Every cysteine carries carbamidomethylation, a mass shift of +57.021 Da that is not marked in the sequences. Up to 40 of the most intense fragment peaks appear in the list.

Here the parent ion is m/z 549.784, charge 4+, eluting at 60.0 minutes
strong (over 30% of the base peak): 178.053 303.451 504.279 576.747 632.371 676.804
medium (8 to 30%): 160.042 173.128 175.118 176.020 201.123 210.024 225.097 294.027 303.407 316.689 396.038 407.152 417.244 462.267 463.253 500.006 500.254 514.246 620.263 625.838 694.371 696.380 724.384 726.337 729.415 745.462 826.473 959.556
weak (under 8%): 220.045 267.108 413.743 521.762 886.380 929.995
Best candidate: LSHEVGWHYQDVIKSLER (prob. 99%)
PTMs: none
Calculated mass: 2195.1124 Da
Bond coverage: 10 of 17
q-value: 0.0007
From protein: Large ribosomal subunit protein uL13 (Dvir\GJ11043, B4M520)
Protein positions: 143-160
Peak identities: a2 173.13, y1 175.12, b2 201.12, int(SH) 225.10, int(HE) 267.11, y5^2+ 316.69, y3 417.24, y11^3+ 463.25, y4 504.28, y10^2+ 625.84, y5 632.37, b11^2+ 676.80, y11^2+ 694.37, b12^2+ 726.34, y6 745.46, y8 959.56

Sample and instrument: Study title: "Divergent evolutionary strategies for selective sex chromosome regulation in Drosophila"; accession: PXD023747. organism=Drosophila virilis. Enzymatic digestion was performed using trypsin. Spectra were acquired by HCD fragmentation; the instrument was Q Exactive HF.